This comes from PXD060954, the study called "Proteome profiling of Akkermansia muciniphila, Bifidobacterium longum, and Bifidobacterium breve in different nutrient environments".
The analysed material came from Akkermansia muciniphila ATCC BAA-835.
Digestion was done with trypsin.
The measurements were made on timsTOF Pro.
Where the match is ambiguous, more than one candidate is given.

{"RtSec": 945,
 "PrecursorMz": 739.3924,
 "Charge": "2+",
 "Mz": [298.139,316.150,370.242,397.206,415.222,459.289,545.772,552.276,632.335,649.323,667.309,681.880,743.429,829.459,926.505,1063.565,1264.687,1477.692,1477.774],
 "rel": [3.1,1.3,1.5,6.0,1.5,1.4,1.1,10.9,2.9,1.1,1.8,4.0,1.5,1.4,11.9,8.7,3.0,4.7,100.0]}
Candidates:
1) DVTVHPSPWAQIK, probability 99%
Calculated monoisotopic mass: 1476.7725 Da; Bonds covered: 8 of 12; Protein: Zinc metalloprotease (Amuc_1558, B2ULJ2); Protein's organism: Akkermansia muciniphila; Precursor neutral mass: 1476.770 Da; Order not shown by the fragments: S7-W9, Q11-K13
Fragment ions: {"p": 1477.774, "y8": 926.505, "b5": 552.276, "y9": 1063.565, "b4-H2O": 397.206, "y12 2+": 681.880, "b3-H2O": 298.139, "y11 2+": 632.335, "b4": 415.222, "y3-H2O": 370.242, "y4": 459.289, "y7": 829.459, "b3": 316.150, "b10 2+": 545.772, "b6": 649.323}